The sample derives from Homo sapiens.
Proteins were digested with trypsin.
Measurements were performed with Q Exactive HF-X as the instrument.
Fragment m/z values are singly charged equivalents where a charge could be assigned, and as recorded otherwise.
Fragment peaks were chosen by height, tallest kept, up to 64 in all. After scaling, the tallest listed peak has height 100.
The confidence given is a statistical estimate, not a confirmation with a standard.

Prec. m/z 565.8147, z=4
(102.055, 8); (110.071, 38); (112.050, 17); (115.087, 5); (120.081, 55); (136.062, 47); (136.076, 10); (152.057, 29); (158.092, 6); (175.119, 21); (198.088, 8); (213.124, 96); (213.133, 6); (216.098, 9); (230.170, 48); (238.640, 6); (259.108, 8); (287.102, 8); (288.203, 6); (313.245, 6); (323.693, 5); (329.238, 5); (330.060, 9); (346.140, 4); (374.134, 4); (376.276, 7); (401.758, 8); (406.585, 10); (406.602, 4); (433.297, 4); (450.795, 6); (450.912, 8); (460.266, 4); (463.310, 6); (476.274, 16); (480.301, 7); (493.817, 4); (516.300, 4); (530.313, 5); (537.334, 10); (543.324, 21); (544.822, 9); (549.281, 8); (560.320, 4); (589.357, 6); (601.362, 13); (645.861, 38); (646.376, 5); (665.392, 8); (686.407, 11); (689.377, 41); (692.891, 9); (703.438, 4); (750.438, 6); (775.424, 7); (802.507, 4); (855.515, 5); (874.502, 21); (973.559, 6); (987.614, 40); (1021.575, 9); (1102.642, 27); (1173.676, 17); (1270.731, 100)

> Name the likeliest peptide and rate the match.
[TMT6plex]-VM[Oxidation]LGETNPADSK[TMT6plex]PGTIR (0.99)

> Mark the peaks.
1270.731 y10+; 230.170 intact tag; 987.614 y7+; 1102.642 y8+; 175.119 y1+; 543.324 y5+; 1173.676 y9+; 476.274 b2+; 692.891 y11++; 102.055 immonium E; 775.424 b5+; 450.795 y6++; 158.092 y1-NH3+; 589.357 b3+; 288.203 y2+; 329.238 b1+; 646.376 b4+; 560.320 DSK[TMT6plex] internal

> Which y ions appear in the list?
y1, y2, y5, y6, y7, y8, y9, y10 and y11.

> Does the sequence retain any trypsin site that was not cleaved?
No.